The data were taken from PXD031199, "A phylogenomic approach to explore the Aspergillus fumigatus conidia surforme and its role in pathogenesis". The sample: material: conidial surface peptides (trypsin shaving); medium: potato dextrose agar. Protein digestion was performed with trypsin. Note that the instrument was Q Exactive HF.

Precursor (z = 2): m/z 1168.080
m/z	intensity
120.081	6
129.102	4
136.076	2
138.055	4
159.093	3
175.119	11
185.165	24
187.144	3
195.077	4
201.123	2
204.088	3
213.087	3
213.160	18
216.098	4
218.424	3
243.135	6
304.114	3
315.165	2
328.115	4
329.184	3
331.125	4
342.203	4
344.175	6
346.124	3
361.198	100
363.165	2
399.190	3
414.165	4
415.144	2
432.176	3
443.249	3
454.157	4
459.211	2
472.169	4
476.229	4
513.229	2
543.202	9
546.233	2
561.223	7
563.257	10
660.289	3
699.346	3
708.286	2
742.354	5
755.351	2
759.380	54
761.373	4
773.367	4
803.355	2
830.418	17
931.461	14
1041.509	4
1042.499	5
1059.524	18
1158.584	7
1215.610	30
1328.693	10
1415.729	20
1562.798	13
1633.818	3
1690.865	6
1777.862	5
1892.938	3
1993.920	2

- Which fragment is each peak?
  120.081 immonium F | 159.093 immonium W | 175.119 y1 | 185.165 a2 | 201.123 internal SL | 213.160 b2 | 216.098 internal SGA | 243.135 internal IE | 304.114 internal TDS | 328.115 internal ETD-H2O | 329.184 internal VQT | 331.125 internal DSGA | 342.203 b3 | 344.175 y2-NH3 | 346.124 internal ETD | 361.198 y2 | 363.165 internal SGAF | 399.190 internal PVSD | 443.249 b4 | 459.211 internal IETD | 476.229 y3 | 546.233 y4-NH3 | 563.257 y4 | 742.354 y6-NH3 | 755.351 b8-H2O | 759.380 y6 | 773.367 b8 | 830.418 y7 | 931.461 y8 | 1041.509 y9-H2O | 1042.499 y9-NH3 | 1059.524 y9 | 1158.584 y10 | 1215.610 y11 | 1328.693 y12 | 1415.729 y13 | 1562.798 y14 | 1633.818 y15 | 1690.865 y16 | 1777.862 y17 | 1892.938 y18

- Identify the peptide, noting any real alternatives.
  VIETDSGAFSLGVQTAPVSDWR (confidence 99%)

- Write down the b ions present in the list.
  b2, b3, b4 and b8.

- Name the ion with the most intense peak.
  m/z 361.198 is labelled y2, which refers to the last 2 residues (WR), charge 1+.

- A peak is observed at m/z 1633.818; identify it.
  m/z 1633.818 represents y15, namely the last 15 residues (AFSLGVQTAPVSDWR), charge 1+.